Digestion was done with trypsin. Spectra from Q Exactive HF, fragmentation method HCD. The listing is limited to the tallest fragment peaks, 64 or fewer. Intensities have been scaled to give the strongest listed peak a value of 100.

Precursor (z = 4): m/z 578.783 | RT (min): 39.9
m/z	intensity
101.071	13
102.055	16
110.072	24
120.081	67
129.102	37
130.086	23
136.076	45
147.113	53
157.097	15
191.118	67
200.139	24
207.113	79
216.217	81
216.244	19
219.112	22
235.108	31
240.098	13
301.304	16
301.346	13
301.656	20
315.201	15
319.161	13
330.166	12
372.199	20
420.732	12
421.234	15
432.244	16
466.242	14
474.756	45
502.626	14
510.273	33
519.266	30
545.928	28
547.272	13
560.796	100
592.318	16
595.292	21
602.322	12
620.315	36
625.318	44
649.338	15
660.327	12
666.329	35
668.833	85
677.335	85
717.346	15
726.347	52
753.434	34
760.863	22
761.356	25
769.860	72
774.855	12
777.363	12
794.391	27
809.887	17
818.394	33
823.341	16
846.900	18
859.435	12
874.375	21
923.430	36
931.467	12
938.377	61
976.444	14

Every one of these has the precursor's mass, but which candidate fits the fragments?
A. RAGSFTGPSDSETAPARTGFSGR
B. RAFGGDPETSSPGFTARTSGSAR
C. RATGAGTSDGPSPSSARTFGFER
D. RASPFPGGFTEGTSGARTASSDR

Answer: A
Match counts for b and y ions: 16 for A, 1 for B, 0 for C and 1 for D.

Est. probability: 0.99
Fragment annotation: 102.055 -> imm E, 120.081 -> imm F, 207.113 -> internal SF-CO, 235.108 -> internal SF, 301.656 -> b6-H2O++, 330.166 -> b7-H2O++, 372.199 -> b4+, 466.242 -> y4+, 474.756 -> y9++, 510.273 -> y10++, 519.266 -> b5+, 545.928 -> y16+++, 560.796 -> y11++, 592.318 -> a6+, 620.315 -> b6+, 625.318 -> y12++, 649.338 -> a7+, 668.833 -> y13++, 677.335 -> b7+, 717.346 -> y14-H2O++, 726.347 -> y14++, 760.863 -> y15-H2O++, 761.356 -> y15-NH3++, 769.860 -> y15++, 818.394 -> y16++, 846.900 -> y17++, 931.467 -> y9-NH3+, 976.444 -> b10+